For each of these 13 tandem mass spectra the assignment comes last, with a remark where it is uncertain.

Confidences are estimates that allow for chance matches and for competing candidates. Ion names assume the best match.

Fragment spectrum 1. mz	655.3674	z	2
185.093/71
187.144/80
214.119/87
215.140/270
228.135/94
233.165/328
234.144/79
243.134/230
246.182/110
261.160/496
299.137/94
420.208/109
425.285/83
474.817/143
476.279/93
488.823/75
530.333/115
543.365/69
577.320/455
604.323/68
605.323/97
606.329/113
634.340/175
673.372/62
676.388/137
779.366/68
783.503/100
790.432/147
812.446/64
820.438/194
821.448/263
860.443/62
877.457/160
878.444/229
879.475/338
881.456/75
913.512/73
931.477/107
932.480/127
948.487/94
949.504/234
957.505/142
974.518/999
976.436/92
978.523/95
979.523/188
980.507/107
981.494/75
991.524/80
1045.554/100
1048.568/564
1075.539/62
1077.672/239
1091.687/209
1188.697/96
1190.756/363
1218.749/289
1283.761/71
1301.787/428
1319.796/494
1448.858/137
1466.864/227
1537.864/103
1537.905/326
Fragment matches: 420.208 y4 | 634.340 y6 | 820.438 y8 | 948.487 y9 | 261.160 b2 | 931.477 y9-17 | 233.165 a2 | 821.448 y8 13C | 932.480 y9-17 13C
Shortlist: {"FLVQSVTITGDK via the M+2 peak": "probable, 85%"}
Modifications: none | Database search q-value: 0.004 | Residues whose order the peaks leave open: F1-L2, S5-V6, T7-I8, T9-K12

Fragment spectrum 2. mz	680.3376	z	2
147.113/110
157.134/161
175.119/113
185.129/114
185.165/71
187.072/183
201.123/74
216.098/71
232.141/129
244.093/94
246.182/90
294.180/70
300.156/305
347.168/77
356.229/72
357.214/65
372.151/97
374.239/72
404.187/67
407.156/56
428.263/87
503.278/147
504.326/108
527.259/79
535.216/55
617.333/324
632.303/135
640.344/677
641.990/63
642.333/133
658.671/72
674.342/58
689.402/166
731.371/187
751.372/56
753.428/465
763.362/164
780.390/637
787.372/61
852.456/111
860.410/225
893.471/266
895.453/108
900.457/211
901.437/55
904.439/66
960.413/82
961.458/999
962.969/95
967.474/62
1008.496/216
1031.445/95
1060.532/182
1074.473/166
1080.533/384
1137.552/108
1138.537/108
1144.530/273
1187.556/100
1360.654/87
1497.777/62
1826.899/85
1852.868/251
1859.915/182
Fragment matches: 175.119 y1 | 347.168 y2 | 404.187 y3 | 632.303 y5 | 731.371 y6 | 860.410 y7 | 961.458 y8 | 1060.532 y9 | 187.072 b2 | 300.156 b3
Shortlist: {"GELVTEVEVGD[Carbamidomethyl]R": "uncertain, 55%", "GELVTEVE[Carbamidomethyl]VGDR": "outside chance, 10%"}
The fragments leave the site open.

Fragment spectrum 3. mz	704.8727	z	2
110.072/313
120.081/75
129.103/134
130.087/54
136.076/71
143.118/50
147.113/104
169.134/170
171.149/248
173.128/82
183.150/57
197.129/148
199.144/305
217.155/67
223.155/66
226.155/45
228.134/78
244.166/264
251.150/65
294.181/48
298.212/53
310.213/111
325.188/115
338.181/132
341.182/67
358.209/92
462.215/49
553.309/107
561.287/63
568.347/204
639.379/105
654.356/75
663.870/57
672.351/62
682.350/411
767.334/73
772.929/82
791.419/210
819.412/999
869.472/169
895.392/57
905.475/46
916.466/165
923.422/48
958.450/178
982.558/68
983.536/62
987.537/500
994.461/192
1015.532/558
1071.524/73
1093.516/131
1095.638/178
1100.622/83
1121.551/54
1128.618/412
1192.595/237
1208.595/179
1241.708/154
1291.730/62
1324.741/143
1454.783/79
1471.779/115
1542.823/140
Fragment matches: 217.155 y2 | 199.144 b2 | 298.212 b3 | 905.475 b9 | 1121.551 b11 | 561.287 b11(2+) | 1192.595 b12 | 171.149 a2 | 110.072 Imm-H
Shortlist: {"VVVQADGHVSEAVV": "uncertain, 55%"}

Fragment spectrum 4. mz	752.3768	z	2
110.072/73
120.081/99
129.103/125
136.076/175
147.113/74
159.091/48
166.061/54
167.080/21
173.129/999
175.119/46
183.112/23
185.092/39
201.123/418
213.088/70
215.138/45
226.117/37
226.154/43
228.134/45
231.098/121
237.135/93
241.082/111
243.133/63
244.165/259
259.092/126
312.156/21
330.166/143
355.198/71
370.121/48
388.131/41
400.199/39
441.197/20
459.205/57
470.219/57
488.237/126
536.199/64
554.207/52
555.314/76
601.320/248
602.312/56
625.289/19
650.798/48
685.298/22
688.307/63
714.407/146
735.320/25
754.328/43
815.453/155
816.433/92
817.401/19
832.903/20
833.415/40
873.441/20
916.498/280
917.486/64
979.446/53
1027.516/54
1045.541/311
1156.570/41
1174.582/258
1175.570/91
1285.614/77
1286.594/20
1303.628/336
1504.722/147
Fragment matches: 147.113 y1 | 244.165 y2 | 488.237 y4 | 601.320 y5 | 714.407 y6 | 815.453 y7 | 916.498 y8 | 1045.541 y9 | 1174.582 y10 | 1303.628 y11 | 201.123 b2 | 330.166 b3 | 459.205 b4 | 129.103 y1-18 | 226.154 y2-18 | 355.198 y3-18 | 470.219 y4-18 | 1156.570 y10-18 | 1285.614 y11-18 | 1286.594 y11-17 | 183.112 b2-18 | 312.156 b3-18 | 441.197 b4-18 | 173.129 a2 | 213.088 int ET-18 | 215.138 int TI | 231.098 int ET | 241.082 int EE-18 | 243.133 int LE | 259.092 int EE
Shortlist: {"SLEEETTILS[Formyl]EPK": "probable, 90%"}
Modifications: formylation on S10 | Error: +2.6 ppm | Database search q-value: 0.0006 | Residues whose order the peaks leave open: S1-L2, S10-E11

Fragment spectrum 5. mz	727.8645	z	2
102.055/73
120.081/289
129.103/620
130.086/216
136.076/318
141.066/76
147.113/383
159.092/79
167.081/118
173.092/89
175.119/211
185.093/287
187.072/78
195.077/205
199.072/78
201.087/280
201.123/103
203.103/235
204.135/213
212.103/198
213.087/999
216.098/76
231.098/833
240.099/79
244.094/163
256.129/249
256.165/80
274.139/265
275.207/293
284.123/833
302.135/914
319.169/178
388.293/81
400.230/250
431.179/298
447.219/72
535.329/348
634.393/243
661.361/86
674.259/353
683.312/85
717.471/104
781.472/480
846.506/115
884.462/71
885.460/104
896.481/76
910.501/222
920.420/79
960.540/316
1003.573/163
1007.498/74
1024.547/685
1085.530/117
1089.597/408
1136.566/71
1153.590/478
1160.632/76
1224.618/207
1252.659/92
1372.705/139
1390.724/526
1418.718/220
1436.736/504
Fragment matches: 147.113 y1 | 275.207 y2 | 388.293 y3 | 535.329 y4 | 634.393 y5 | 781.472 y6 | 910.501 y7 | 1024.547 y8 | 1153.590 y9 | 1224.618 y10 | 231.098 b2 | 302.135 b3 | 431.179 b4 | 674.259 b6 | 129.103 y1-18 | 130.086 y1-17 | 846.506 y7-64 | 1089.597 y9-64 | 1136.566 y9-17 | 1160.632 y10-64 | 213.087 b2-18 | 284.123 b3-18 | 102.055 a1 | 203.103 a2 | 274.139 a3 | 173.092 int TA | 201.087 int AE | 216.098 int EN-28 | 244.094 int EN | 120.081 Imm-F
Shortlist: {"[Formyl]-TTAENEFVM[Oxidation]LKK": "probable, 85%"}
Modifications: formylation on the N-terminus and oxidation on M9 | Error: +1.5 ppm | Residues whose order the peaks leave open: T1-T2

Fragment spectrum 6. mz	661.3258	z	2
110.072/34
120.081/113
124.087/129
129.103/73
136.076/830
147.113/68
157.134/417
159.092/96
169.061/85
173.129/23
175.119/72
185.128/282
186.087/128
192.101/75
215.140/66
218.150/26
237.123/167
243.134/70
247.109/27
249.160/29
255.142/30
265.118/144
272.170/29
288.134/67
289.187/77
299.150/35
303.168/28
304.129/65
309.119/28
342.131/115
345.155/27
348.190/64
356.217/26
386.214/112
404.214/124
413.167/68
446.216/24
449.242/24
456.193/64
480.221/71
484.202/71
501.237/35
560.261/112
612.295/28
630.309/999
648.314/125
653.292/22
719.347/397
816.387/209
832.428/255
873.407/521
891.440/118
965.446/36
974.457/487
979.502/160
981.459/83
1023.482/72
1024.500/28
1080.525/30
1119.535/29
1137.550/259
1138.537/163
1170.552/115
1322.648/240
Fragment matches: 147.113 y1 | 218.150 y2 | 289.187 y3 | 404.214 y4 | 630.309 y6 | 816.387 y7 | 873.407 y8 | 974.457 y9 | 185.128 b2 | 348.190 b3 | 449.242 b4 | 129.103 y1-18 | 612.295 y6-18 | 560.261 y10-18(2+) | 157.134 a2 | 237.123 int YT-28 | 247.109 int YT-18 | 265.118 int YT | 342.131 int PED | 345.155 int TGW | 413.167 int PEDA | 484.202 int PEDAA | 136.076 Imm-Y | 159.092 Imm-W
Shortlist: {"ALYTGWPEDAAK": "secure, 99%"}
Modifications: none | Error: +1.5 ppm | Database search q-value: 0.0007 | Specificity: one end was not made by the enzyme | Residues whose order the peaks leave open: A1-L2, P7-E8

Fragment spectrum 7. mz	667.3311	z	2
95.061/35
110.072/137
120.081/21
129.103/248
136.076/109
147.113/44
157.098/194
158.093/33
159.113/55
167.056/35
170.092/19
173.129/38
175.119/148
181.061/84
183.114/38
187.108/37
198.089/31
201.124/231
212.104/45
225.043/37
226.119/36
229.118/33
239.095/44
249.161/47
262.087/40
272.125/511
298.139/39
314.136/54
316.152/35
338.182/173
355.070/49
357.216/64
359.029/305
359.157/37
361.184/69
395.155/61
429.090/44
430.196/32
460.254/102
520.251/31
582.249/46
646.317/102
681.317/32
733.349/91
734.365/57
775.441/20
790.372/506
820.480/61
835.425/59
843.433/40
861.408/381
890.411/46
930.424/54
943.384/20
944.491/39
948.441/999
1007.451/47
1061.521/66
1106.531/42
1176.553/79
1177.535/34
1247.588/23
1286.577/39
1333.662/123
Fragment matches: 175.119 y1 | 361.184 y3 | 460.254 y4 | 646.317 y6 | 733.349 y7 | 790.372 y8 | 861.408 y9 | 948.441 y10 | 1061.521 y11 | 1176.553 y12 | 157.098 b2 | 272.125 b3 | 158.093 y1-17 | 930.424 y10-18 | 129.103 a2 | 173.129 int IS-28 | 183.114 int IS-18 | 201.124 int IS | 229.118 int DI | 298.139 int DIS-18 | 316.152 int DIS
Shortlist: {"GVDISAGSGEVGER via the M+1 peak": "probable, 90%"}
Modifications: none | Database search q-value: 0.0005 | Residues whose order the peaks leave open: G1-V2, G9-E10, G12-E13

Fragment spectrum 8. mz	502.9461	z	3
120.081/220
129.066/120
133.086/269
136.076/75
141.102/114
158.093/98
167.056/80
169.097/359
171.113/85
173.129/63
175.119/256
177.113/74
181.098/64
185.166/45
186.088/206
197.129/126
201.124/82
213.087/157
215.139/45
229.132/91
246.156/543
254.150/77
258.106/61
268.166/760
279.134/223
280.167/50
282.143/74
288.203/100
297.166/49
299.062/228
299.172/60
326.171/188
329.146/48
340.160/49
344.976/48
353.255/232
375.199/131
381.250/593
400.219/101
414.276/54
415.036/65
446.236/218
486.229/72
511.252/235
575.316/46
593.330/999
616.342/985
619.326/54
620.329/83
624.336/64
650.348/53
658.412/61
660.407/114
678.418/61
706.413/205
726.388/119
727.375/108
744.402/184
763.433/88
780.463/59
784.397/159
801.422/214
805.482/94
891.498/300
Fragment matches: 175.119 y1 | 246.156 y2 | 375.199 y3 | 446.236 y4 | 616.342 y6 | 744.402 y7 | 801.422 y8 | 169.097 b2 | 268.166 b3 | 381.250 b4 | 593.330 b6 | 706.413 b7 | 763.433 b8 | 891.498 b9 | 158.093 y1-17 | 229.132 y2-17 | 486.229 y5-17 | 726.388 y7-18 | 727.375 y7-17 | 784.397 y8-17 | 575.316 b6-18 | 141.102 a2 | 353.255 a4 | 678.418 a7 | 129.066 int GA | 171.113 int AV | 186.088 int GQ | 213.087 int PD | 299.172 int LGQ | 326.171 int LPD | 329.146 int GAEA | 511.252 int PDLGQ | 624.336 int PDLGQI
Shortlist: {"PAVLPDLGQIGAEAR": "secure, 99%"}
Modifications: none | Error: -2.5 ppm | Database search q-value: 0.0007 | Residues whose order the peaks leave open: P1-A2, P5-D6, I10-G11

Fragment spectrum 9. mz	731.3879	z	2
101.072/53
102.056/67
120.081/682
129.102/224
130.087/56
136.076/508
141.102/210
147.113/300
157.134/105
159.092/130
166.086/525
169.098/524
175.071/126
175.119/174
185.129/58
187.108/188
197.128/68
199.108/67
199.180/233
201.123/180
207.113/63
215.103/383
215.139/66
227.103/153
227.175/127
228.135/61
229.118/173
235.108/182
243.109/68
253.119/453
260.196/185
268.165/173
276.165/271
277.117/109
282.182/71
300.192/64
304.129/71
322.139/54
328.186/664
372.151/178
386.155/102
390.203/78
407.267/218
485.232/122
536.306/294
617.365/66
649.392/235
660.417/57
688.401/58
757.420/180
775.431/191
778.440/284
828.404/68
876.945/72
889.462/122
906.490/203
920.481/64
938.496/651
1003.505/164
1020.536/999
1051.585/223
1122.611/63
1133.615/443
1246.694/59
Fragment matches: 166.086 y1 | 253.119 y2 | 617.365 b5 | 688.401 b6 | 775.431 b7 | 938.496 b8 | 1051.585 b9 | 1122.611 b10 | 235.108 y2-18 | 322.139 y3-18 | 757.420 b7-18 | 920.481 b8-18 | 390.203 int EFL | 102.056 Imm-E | 120.081 Imm-F | 136.076 Imm-Y
Shortlist: {"KVEFLASYLASSF": "secure, 99%"}
Modifications: none | Error: +4.2 ppm | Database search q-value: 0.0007 | Specificity: one end was not made by the enzyme | Residues whose order the peaks leave open: K1-L5

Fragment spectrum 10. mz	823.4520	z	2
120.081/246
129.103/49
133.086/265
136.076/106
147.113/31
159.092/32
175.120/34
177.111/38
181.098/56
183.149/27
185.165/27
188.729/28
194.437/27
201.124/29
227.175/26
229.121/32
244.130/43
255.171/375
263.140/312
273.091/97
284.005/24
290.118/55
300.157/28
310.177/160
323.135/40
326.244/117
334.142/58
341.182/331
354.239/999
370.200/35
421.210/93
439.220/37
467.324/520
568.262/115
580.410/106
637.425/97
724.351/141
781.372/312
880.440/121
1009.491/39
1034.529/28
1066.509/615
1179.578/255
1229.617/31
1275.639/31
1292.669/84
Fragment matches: 147.113 y1 | 310.177 y2 | 439.220 y3 | 568.262 y4 | 724.351 y6 | 781.372 y7 | 880.440 y8 | 1009.491 y9 | 1066.509 y10 | 1179.578 y11 | 1292.669 y12 | 255.171 b2 | 354.239 b3 | 467.324 b4 | 580.410 b5 | 637.425 b6 | 129.103 y1-18 | 421.210 y3-18 | 1275.639 y12-17 | 227.175 a2 | 326.244 a3 | 300.157 int LGE | 136.076 Imm-Y
Shortlist: {"[Formyl]-ILVLLGEVGGVEEYK": "probable, 90%"}
Modifications: formylation on the N-terminus | Error: -4.9 ppm | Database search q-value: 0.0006 | Residues whose order the peaks leave open: I1-L2, G10-V11

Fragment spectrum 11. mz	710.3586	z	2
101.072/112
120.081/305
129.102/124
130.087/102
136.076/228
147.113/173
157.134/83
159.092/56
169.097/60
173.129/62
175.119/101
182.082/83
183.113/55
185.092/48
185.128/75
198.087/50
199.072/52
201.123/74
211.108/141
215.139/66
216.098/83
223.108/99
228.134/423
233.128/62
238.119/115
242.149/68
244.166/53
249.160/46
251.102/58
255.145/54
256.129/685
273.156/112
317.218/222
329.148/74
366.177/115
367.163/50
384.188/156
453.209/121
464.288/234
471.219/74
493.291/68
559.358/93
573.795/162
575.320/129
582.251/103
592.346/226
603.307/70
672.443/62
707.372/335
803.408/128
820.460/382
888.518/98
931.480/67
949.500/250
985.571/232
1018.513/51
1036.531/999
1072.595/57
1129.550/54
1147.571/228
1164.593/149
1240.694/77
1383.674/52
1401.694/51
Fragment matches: 147.113 y1 | 317.218 y3 | 464.288 y4 | 592.346 y5 | 707.372 y6 | 820.460 y7 | 949.500 y8 | 1036.531 y9 | 1164.593 y10 | 256.129 b2 | 384.188 b3 | 471.219 b4 | 129.102 y1-18 | 130.087 y1-17 | 575.320 y5-17 | 1018.513 y9-18 | 1147.571 y10-17 | 573.795 y10-18(2+) | 238.119 b2-18 | 366.177 b3-18 | 367.163 b3-17 | 453.209 b4-18 | 582.251 b5-18 | 228.134 a2 | 198.087 int QS-18 | 216.098 int QS | 242.149 int IQ | 101.072 Imm-Q | 120.081 Imm-F
Shortlist: {"[Formyl]-NIQSELDQFGLK": "favoured, 80%"}

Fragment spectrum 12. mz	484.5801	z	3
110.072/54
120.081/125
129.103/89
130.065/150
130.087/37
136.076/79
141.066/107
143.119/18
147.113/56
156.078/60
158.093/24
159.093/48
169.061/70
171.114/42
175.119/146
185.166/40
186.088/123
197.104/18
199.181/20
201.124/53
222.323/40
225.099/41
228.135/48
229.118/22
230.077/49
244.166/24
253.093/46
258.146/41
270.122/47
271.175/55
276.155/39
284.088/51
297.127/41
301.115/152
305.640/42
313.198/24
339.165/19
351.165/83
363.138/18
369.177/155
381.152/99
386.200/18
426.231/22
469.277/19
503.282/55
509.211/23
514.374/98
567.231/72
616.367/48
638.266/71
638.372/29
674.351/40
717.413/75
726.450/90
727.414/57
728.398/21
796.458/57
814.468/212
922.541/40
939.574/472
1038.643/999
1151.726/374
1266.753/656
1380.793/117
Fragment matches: 147.113 y1 | 276.155 y2 | 503.282 y4 | 616.367 y5 | 717.413 y6 | 814.468 y7 | 253.093 b2 | 381.152 b3 | 567.231 b4 | 638.266 b5 | 129.103 y1-18 | 130.087 y1-17 | 258.146 y2-18 | 796.458 y7-18 | 363.138 b3-18 | 225.099 a2 | 110.072 Imm-H | 159.093 Imm-W
Shortlist: {"N[Deamidated]HQWAPTLNIEK": "secure, 98%"}
Modifications: deamidation on N1 | Error: -1.4 ppm | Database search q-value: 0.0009 | Residues whose order the peaks leave open: N1-H2, N9-I10

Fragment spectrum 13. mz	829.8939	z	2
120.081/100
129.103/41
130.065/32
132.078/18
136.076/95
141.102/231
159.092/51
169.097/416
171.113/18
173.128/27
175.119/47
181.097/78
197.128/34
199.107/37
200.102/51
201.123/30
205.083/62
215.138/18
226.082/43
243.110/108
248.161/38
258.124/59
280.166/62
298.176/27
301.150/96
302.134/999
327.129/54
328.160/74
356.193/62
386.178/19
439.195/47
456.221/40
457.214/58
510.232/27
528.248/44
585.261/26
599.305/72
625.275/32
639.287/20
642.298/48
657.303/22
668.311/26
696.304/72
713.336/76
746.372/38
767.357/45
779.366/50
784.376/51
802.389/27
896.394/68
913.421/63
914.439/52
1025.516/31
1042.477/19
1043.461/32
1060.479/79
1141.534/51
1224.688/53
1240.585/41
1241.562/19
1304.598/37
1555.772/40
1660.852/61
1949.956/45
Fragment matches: 205.083 y2 | 302.134 y3 | 599.305 y6 | 746.372 y7 | 258.124 b2 | 457.214 b4 | 528.248 b5 | 642.298 b6 | 713.336 b7 | 784.376 b8 | 913.421 b9 | 1060.479 b10 | 625.275 b6-17 | 696.304 b7-17 | 767.357 b8-17 | 896.394 b9-17 | 1042.477 b10-18 | 1043.461 b10-17 | 1240.585 b12-18 | 1241.562 b12-17 | 141.102 int PA-28 | 169.097 int PA | 171.113 int PT-28 | 173.128 int TV-28 | 181.097 int PT-18 | 197.128 int VP | 199.107 int PT | 200.102 int AQ | 201.123 int TV | 280.166 int PTV-18 | 298.176 int PTV | 328.160 int ANAA | 120.081 Imm-F | 159.092 Imm-W
Shortlist: {"AWAQANAAEFPTVPAN[Deamidated]": "secure, 98%"}
Modifications: deamidation on N16 | Error: -0.2 ppm | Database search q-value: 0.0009 | Residues whose order the peaks leave open: A1-W2, A3-Q4, P11-V13, A15-N16

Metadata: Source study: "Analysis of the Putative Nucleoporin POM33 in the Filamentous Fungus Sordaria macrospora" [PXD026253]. Species of origin: Sordaria macrospora. Digest: trypsin. The mass spectrometer was Q Exactive HF. Where isotope peaks gave a fragment's charge, it was converted to its singly charged m/z.